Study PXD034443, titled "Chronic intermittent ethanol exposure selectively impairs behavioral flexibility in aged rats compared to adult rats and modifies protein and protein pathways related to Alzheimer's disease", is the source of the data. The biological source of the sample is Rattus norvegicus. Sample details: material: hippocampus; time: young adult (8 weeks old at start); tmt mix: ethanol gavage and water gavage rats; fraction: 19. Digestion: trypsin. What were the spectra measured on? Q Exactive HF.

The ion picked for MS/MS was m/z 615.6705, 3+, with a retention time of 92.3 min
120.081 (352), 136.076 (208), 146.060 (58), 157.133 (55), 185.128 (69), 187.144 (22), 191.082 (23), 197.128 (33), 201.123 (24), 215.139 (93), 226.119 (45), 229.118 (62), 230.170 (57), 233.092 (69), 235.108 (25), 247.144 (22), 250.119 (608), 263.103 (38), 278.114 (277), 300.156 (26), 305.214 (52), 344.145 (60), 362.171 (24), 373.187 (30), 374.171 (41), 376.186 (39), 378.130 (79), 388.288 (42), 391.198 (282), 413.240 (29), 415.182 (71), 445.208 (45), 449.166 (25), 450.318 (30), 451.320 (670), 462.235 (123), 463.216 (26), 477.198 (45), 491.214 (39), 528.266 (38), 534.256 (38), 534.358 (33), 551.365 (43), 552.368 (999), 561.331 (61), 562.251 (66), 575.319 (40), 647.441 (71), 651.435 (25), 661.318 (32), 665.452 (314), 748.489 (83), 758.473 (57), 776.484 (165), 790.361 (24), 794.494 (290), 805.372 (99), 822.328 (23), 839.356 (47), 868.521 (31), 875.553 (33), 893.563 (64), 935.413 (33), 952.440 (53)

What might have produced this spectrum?
1. NYIALDDFVELTK[+304.2071] (prob. 99%)

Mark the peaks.
451.320 (y1+), 552.368 (y2+), 665.452 (y3+), 794.494 (y4+), 893.563 (y5+), 278.114 (b2+), 391.198 (b3+), 462.235 (b4+), 575.319 (b5+), 805.372 (b7+), 952.440 (b8+), 534.358 (y2-H2O+), 647.441 (y3-H2O+), 776.484 (y4-H2O+), 875.553 (y5-H2O+), 373.187 (b3-H2O+), 374.171 (b3-NH3+), 445.208 (b4-NH3+), 935.413 (b8-NH3+), 250.119 (a2+), 157.133 (internal IA-CO), 185.128 (internal IA), 187.144 (internal LT-CO), 197.128 (internal LT-H2O), 201.123 (internal LD-CO), 215.139 (internal LT), 229.118 (internal LD), 235.108 (internal DF-CO), 247.144 (internal FV), 263.103 (internal DF), 300.156 (internal ALD), 344.145 (internal LDD), 362.171 (internal DFV), 376.186 (internal FVE), 378.130 (internal DDF), 413.240 (internal IALD), 415.182 (internal ALDD), 477.198 (internal DDFV), 491.214 (internal LDDF), 120.081 (imm. F), 136.076 (imm. Y), 305.214 (cleaved tag)

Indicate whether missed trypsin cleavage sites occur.
No site was missed.

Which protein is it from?
Wolframin ER transmembrane glycoprotein (Wfs1, E9PT53), residues 294 to 306.